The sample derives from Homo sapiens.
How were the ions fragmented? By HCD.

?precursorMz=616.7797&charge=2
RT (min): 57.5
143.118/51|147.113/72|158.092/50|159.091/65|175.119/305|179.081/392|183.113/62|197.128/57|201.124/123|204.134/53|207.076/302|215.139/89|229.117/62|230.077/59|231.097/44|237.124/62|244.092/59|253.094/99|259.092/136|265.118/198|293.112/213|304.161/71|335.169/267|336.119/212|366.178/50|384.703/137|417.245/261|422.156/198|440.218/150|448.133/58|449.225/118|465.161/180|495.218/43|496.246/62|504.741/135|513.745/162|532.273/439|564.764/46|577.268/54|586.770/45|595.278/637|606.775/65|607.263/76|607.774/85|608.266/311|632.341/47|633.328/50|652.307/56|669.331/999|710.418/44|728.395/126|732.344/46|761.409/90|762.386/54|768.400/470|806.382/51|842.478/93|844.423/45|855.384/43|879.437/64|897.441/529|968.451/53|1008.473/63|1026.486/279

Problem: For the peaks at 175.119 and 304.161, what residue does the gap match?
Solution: Peak-to-peak difference 129.042; matches glutamate (E), residue mass 129.043.

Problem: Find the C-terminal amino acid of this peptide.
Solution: The residue is arginine (R).

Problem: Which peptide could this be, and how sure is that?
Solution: (carb)-YEEVHDLER
Certainty: near certain

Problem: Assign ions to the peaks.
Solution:
| m/z | ion |
|---|---|
| 175.12 | y1 |
| 304.16 | y2 |
| 417.25 | y3 |
| 532.27 | y4 |
| 669.33 | y5 |
| 335.17 | y5²⁺ |
| 768.40 | y6 |
| 384.70 | y6²⁺ |
| 897.44 | y7 |
| 449.23 | y7²⁺ |
| 1026.49 | y8 |
| 513.75 | y8²⁺ |
| 207.08 | b1 |
| 336.12 | b2 |
| 465.16 | b3 |
| 158.09 | y1-NH3 |
| 652.31 | y5-NH3 |
| 879.44 | y7-H2O |
| 440.22 | y7-H2O²⁺ |
| 1008.47 | y8-H2O |
| 504.74 | y8-H2O²⁺ |
| 179.08 | a1 |
| 607.77 | prec-H2O²⁺ |
| 608.27 | prec-NH3²⁺ |
| 201.12 | int(EV-CO) |
| 229.12 | int(EV) |
| 231.10 | int(EE-CO) |
| 253.09 | int(HD) |
| 259.09 | int(EE) |
| 366.18 | int(EVH) |
| 495.22 | int(EEVH) |

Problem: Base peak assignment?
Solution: Peak at m/z 669.331, assigned y5: the last 5 residues (HDLER), charge 1+.